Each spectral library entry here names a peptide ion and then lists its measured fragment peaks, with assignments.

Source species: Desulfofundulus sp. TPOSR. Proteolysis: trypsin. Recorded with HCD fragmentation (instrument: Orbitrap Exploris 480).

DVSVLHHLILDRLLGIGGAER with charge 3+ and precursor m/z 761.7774
102.055 19 Imm-E
104.054 14
110.072 30 Imm-H
120.081 44
129.067 17
129.103 50
136.077 17
155.082 11
171.114 11
173.094 13
175.121 37 y1
187.110 36 a2
200.140 10
201.089 33
215.105 16 b2
216.100 24
217.140 11
284.127 23 b3-H2O
302.137 19 b3
331.129 12
379.245 37
383.202 20 b4-H2O
402.709 12
416.231 19
521.316 26 y10 2+
529.388 30
544.990 10
545.326 15
590.681 20
628.374 12
628.711 16
651.354 13 b6
656.350 10
659.354 13 y7
660.433 24
661.405 11
690.412 32 y19 3+
690.745 53 y19 3+ iso1
691.915 18 y13 2+
723.428 27
724.111 11
748.458 33 y14 2+
753.429 16
755.770 18 parent-H2O 3+
756.429 18
757.483 45
788.412 23 b7
804.413 22
816.981 100 y15 2+
843.458 11
874.487 12
885.517 80 y9
903.488 14
909.852 18
942.056 55 y17 2+
943.045 19
971.527 12
973.498 13
974.530 14
1023.021 13
1033.055 13
1035.118 30 y19 2+
1069.096 14
1115.581 11
Certainty: 99%

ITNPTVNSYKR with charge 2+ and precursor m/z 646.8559
101.071 6
110.071 10
129.103 25
147.113 6
171.113 6 internal PT-CO
171.149 11
175.120 21 y1
187.144 15 a2
197.128 12 b2-H2O
199.109 5 internal PT
199.145 5
205.065 5
212.102 6 internal NP
213.086 4
215.140 16 b2
216.098 7 internal TN
246.182 4
269.106 6
274.084 6
311.170 12 b3-H2O
359.178 4
387.171 5
425.231 6 y7-H2O 2+
473.758 4 y8-H2O 2+
482.683 4
482.766 70 y8 2+
510.247 6
522.266 5
531.280 14 y9-NH3 2+
531.769 4
539.786 35 y9 2+
553.317 6 y4
581.296 5
587.284 5
590.307 12 y10 2+
624.797 5
630.278 9
634.853 7
635.355 18
637.836 6
638.827 5
667.353 24 y5
741.403 13
741.889 9
766.424 18 y6
774.244 4
774.412 40
775.405 10
784.370 8
861.428 5
861.946 4
867.470 16 y7
868.450 8
885.409 4
887.479 8
896.005 5
947.495 4 y8-NH3
964.280 5
964.525 100 y8
1065.505 7
1078.569 32 y9
1079.555 10
1179.607 5 y10
1190.566 8
Certainty: 99%